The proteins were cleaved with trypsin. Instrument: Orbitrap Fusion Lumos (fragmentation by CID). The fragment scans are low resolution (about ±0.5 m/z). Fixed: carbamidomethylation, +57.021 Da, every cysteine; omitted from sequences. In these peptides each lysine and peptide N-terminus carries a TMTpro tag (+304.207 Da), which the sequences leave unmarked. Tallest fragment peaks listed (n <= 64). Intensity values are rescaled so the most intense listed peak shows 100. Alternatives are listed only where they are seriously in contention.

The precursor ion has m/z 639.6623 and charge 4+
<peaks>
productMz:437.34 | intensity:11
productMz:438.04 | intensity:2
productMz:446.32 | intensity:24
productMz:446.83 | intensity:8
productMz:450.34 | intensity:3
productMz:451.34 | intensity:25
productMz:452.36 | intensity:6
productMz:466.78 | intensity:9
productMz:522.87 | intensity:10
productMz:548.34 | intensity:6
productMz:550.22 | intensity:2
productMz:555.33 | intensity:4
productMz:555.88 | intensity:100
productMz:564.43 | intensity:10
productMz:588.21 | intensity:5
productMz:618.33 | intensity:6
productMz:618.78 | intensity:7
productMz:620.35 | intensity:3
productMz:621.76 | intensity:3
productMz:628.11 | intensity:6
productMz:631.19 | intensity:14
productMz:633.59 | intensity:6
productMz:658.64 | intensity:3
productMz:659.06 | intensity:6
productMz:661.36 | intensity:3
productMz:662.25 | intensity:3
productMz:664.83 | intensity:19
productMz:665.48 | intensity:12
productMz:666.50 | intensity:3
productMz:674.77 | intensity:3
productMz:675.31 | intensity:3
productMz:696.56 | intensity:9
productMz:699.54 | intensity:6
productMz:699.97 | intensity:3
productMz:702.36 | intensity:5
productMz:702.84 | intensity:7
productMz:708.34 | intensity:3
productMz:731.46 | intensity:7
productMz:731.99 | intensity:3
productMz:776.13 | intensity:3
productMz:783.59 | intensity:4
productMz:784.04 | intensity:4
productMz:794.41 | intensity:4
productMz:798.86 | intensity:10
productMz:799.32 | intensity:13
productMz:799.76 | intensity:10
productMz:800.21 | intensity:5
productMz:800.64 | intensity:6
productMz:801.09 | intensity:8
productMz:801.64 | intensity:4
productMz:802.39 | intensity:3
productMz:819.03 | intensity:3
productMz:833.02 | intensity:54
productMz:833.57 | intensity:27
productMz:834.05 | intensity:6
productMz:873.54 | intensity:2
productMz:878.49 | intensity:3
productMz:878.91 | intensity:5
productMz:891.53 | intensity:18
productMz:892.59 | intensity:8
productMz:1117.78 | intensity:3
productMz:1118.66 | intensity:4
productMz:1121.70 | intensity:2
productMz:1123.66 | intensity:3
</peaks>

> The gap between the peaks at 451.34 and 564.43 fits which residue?
Spacing 113.09 -> leucine or isoleucine (L/I), residue mass 113.08.

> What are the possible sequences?
KKEVPAVPETLK
Estimated confidence: 0.99

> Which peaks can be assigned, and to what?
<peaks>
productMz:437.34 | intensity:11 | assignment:unassigned
productMz:438.04 | intensity:2 | assignment:unassigned
productMz:446.32 | intensity:24 | assignment:y5^2
productMz:446.83 | intensity:8 | assignment:unassigned
productMz:450.34 | intensity:3 | assignment:unassigned
productMz:451.34 | intensity:25 | assignment:y1
productMz:452.36 | intensity:6 | assignment:y1 M+1
productMz:466.78 | intensity:9 | assignment:unassigned
productMz:522.87 | intensity:10 | assignment:unassigned
productMz:548.34 | intensity:6 | assignment:unassigned
productMz:550.22 | intensity:2 | assignment:unassigned
productMz:555.33 | intensity:4 | assignment:unassigned
productMz:555.88 | intensity:100 | assignment:b7^3
productMz:564.43 | intensity:10 | assignment:y2
productMz:588.21 | intensity:5 | assignment:unassigned
productMz:618.33 | intensity:6 | assignment:unassigned
productMz:618.78 | intensity:7 | assignment:unassigned
productMz:620.35 | intensity:3 | assignment:unassigned
productMz:621.76 | intensity:3 | assignment:unassigned
productMz:628.11 | intensity:6 | assignment:unassigned
productMz:631.19 | intensity:14 | assignment:b9^3
productMz:633.59 | intensity:6 | assignment:unassigned
productMz:658.64 | intensity:3 | assignment:unassigned
productMz:659.06 | intensity:6 | assignment:unassigned
productMz:661.36 | intensity:3 | assignment:unassigned
productMz:662.25 | intensity:3 | assignment:unassigned
productMz:664.83 | intensity:19 | assignment:b10^3
productMz:665.48 | intensity:12 | assignment:y3
productMz:666.50 | intensity:3 | assignment:y3 M+1
productMz:674.77 | intensity:3 | assignment:unassigned
productMz:675.31 | intensity:3 | assignment:unassigned
productMz:696.56 | intensity:9 | assignment:unassigned
productMz:699.54 | intensity:6 | assignment:unassigned
productMz:699.97 | intensity:3 | assignment:unassigned
productMz:702.36 | intensity:5 | assignment:unassigned
productMz:702.84 | intensity:7 | assignment:unassigned
productMz:708.34 | intensity:3 | assignment:unassigned
productMz:731.46 | intensity:7 | assignment:unassigned
productMz:731.99 | intensity:3 | assignment:unassigned
productMz:776.13 | intensity:3 | assignment:unassigned
productMz:783.59 | intensity:4 | assignment:b6^2
productMz:784.04 | intensity:4 | assignment:unassigned
productMz:794.41 | intensity:4 | assignment:y4
productMz:798.86 | intensity:10 | assignment:unassigned
productMz:799.32 | intensity:13 | assignment:unassigned
productMz:799.76 | intensity:10 | assignment:unassigned
productMz:800.21 | intensity:5 | assignment:unassigned
productMz:800.64 | intensity:6 | assignment:unassigned
productMz:801.09 | intensity:8 | assignment:unassigned
productMz:801.64 | intensity:4 | assignment:unassigned
productMz:802.39 | intensity:3 | assignment:unassigned
productMz:819.03 | intensity:3 | assignment:unassigned
productMz:833.02 | intensity:54 | assignment:b7^2
productMz:833.57 | intensity:27 | assignment:unassigned
productMz:834.05 | intensity:6 | assignment:unassigned
productMz:873.54 | intensity:2 | assignment:unassigned
productMz:878.49 | intensity:3 | assignment:unassigned
productMz:878.91 | intensity:5 | assignment:unassigned
productMz:891.53 | intensity:18 | assignment:y5
productMz:892.59 | intensity:8 | assignment:y5 M+1
productMz:1117.78 | intensity:3 | assignment:unassigned
productMz:1118.66 | intensity:4 | assignment:unassigned
productMz:1121.70 | intensity:2 | assignment:unassigned
productMz:1123.66 | intensity:3 | assignment:unassigned
</peaks>

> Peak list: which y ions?
y1, y2, y3, y4 and y5.

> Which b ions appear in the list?
b6, b7, b9 and b10.

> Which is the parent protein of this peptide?
Large ribosomal subunit protein uL30 (RPL7, P18124), residues 8 to 19.